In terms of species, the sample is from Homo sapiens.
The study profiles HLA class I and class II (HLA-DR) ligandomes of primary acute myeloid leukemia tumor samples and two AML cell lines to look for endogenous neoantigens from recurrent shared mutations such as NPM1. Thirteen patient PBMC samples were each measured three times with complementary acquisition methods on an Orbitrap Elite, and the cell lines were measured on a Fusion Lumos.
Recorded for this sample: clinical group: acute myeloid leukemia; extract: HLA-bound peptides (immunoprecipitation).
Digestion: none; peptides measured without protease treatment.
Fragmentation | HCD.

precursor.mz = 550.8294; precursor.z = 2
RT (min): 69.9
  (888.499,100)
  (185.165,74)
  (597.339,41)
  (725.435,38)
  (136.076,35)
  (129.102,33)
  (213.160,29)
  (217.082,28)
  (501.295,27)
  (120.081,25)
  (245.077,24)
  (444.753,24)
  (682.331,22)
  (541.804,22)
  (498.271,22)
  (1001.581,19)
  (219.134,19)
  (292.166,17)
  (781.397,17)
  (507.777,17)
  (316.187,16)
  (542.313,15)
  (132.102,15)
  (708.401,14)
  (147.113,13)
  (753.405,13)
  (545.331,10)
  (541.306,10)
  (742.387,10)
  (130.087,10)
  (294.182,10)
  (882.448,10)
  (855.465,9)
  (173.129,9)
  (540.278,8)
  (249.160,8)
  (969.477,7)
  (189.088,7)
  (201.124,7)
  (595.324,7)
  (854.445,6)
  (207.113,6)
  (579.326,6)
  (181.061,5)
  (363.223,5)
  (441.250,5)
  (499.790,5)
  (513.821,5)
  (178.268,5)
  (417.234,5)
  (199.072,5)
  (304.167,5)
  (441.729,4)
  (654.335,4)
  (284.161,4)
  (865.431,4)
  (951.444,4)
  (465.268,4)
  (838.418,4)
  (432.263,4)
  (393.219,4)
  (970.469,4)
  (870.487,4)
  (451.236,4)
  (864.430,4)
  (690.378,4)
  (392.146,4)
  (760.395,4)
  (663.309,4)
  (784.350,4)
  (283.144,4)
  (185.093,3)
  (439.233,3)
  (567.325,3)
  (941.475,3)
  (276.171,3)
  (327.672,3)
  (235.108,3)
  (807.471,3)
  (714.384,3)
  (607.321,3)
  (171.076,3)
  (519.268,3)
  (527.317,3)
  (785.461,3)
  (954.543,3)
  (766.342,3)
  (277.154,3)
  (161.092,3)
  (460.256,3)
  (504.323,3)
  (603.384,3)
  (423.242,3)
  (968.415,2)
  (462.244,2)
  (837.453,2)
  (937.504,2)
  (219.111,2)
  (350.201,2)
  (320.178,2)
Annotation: {"y7": 888.499, "a2": 185.165, "y5": 597.339, "y6": 725.435, "imm. Y": 136.076, "y1-H2O": 129.102, "b2": 213.160, "y8++": 501.295, "imm. F": 120.081, "y7++": 444.753, "y4": 498.271, "y8": 1001.581, "int(YK)": 292.166, "precursor-NH3++": 542.313, "y1": 147.113, "y1-NH3": 130.087, "y2": 294.182, "y6++": 363.223, "y3": 441.250, "int(VGF)": 304.167, "int(KVGF)": 432.263, "int(VGFF)": 451.236, "y2-H2O": 276.171, "b7": 807.471, "b8": 954.543, "y2-NH3": 277.154, "b4": 504.323, "b5": 603.384, "y3-H2O": 423.242}
Likeliest peptide: VLYKVGFFK
ID confidence: 99%
Other possibilities: -
Mods: none; Explained intensity: 54%; Bonds covered: 8 of 8; Observed mass: 1099.644 Da